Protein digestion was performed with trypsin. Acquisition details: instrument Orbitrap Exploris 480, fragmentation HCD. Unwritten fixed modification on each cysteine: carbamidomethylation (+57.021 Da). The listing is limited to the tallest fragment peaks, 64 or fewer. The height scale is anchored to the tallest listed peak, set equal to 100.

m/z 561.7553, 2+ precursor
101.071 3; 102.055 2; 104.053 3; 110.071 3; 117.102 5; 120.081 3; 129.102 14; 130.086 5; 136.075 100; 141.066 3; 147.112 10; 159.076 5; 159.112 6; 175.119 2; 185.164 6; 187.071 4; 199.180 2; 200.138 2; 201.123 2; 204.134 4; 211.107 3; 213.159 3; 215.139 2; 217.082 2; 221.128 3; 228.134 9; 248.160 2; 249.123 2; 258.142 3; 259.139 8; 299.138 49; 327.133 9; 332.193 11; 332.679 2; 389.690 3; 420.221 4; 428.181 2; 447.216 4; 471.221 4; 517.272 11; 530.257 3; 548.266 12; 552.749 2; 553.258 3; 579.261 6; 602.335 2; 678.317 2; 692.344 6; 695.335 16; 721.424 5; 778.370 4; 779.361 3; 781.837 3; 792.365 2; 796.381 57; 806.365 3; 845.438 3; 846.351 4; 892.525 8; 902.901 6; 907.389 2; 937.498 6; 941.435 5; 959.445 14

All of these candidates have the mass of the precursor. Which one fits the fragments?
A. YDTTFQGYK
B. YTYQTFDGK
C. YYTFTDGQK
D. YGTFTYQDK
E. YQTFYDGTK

C fits best. Matched b and y ions stand at 2 for A, 5 for B, 9 for C, 3 for D and 3 for E.

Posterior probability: 99%
Annotation:
| m/z | ion |
|---|---|
| 101.07 | Q immonium |
| 120.08 | F immonium |
| 129.10 | y(1)-H2O |
| 130.09 | y(1)-NH3 |
| 136.08 | Y immonium |
| 147.11 | y(1) |
| 217.08 | TD internal |
| 221.13 | TF-CO internal |
| 249.12 | TF internal |
| 258.14 | y(2)-NH3 |
| 299.14 | a(2) |
| 327.13 | b(2) |
| 332.19 | y(3) |
| 389.69 | y(7)-H2O^2 |
| 428.18 | b(3) |
| 447.22 | y(4) |
| 471.22 | y(8)-H2O^2 |
| 530.26 | y(5)-H2O |
| 548.27 | y(5) |
| 552.75 | p-H2O^2 |
| 695.34 | y(6) |
| 778.37 | y(7)-H2O |
| 779.36 | y(7)-NH3 |
| 796.38 | y(7) |
| 941.44 | y(8)-H2O |
| 959.45 | y(8) |
Likely also present: VQVILECTEHKDSGMPGTSR [z=4] - y(1) 175.12, b(2) 228.13, y(4) 420.22, y(5) 517.27, y(8) 792.37, y(9) 907.39